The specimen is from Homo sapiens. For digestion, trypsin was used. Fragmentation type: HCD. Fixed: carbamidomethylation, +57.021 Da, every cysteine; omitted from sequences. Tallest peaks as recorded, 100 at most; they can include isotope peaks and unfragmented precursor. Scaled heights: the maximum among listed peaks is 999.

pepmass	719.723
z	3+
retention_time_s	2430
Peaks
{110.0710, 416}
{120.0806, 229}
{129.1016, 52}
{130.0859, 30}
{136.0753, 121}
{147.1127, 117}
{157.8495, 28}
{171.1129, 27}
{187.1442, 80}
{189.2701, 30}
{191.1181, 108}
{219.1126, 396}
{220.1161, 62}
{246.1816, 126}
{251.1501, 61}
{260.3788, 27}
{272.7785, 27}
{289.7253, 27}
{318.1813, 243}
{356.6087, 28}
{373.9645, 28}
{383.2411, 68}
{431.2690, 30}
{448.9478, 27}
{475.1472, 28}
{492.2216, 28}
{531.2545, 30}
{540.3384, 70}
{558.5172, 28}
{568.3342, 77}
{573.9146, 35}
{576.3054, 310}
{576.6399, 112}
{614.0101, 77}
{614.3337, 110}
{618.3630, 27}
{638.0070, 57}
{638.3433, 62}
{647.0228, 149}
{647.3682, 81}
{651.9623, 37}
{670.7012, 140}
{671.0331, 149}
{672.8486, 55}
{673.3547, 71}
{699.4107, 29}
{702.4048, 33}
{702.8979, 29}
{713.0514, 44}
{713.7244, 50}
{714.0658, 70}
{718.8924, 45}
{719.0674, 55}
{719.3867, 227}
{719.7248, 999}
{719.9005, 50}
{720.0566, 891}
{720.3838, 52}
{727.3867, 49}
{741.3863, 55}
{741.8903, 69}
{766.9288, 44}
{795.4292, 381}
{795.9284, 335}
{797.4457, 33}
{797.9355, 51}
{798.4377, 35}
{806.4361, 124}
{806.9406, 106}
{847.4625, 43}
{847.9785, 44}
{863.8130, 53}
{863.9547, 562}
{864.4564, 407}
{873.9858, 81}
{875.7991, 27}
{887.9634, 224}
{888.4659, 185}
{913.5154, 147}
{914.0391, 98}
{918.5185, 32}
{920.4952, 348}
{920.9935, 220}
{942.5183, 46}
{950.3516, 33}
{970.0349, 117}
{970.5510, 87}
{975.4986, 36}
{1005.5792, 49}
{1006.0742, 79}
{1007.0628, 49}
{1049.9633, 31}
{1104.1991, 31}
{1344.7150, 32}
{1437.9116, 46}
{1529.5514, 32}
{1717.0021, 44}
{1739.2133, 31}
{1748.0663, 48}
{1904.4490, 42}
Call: FAVLHGEAPRISVSFYHVK
Confidence: confident
Modifications: none | Theoretical neutral mass: 2156.1531 Da | Intensity explained: 68% | Bonds covered: 11 of 18 | Order not fixed by the main ion series: A8-F15
What each peak is: immonium H 110.0710; immonium F 120.0806; y1-H2O 129.1016; y1-NH3 130.0859; immonium Y 136.0753; y1 147.1127; AV internal 171.1129; a2 191.1181; b2 219.1126; b2 M+1 220.1161; y2 246.1816; LH internal 251.1501; b3 318.1813; y3 383.2411; b4 431.2690; b5 568.3342; y17^3 647.0228; y18^3 670.7012; y18^3 M+1 671.0331; y12^2 702.4048; p-H2O^3 713.7244; p^3 719.7248; p^3 M+1 720.0566; y13^2 766.9288; y14^2 795.4292; y14^2 M+1 795.9284; b15-NH3^2 797.9355; b15-NH3^2 M+1 798.4377; b15^2 806.4361; b15^2 M+1 806.9406; y15^2 863.9547; y15^2 M+1 864.4564; b16^2 887.9634; b16^2 M+1 888.4659; y16^2 920.4952; y16^2 M+1 920.9935; y17^2 970.0349